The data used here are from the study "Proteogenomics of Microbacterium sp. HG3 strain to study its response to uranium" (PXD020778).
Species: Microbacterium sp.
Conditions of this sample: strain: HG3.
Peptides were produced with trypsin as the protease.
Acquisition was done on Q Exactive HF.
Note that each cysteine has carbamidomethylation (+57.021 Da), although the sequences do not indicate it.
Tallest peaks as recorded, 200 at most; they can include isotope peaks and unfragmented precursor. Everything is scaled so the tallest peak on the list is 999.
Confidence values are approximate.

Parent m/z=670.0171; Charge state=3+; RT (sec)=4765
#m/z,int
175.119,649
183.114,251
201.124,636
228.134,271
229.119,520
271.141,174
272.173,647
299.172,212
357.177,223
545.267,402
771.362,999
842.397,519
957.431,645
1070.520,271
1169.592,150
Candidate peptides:
- GAVAAGLDAIVIDAPEGSEPR 99%
PTMs: none | Chemical formula: C86H142N24O31 | Bonds covered: 10 of 20 | Measured neutral mass: 2007.029 Da | Order not fixed by the main ion series: G1-V3, A5-I10, P15-E16, G17-E19
Peak identities: y7 = 771.36, y1 = 175.12, y2 = 272.17, y9 = 957.43, LD-CO internal = 201.12, LD internal = 229.12, y8 = 842.40, y5 = 545.27, y10 = 1070.52, b3 = 228.13, AGLD internal = 357.18, b4 = 299.17, y11 = 1169.59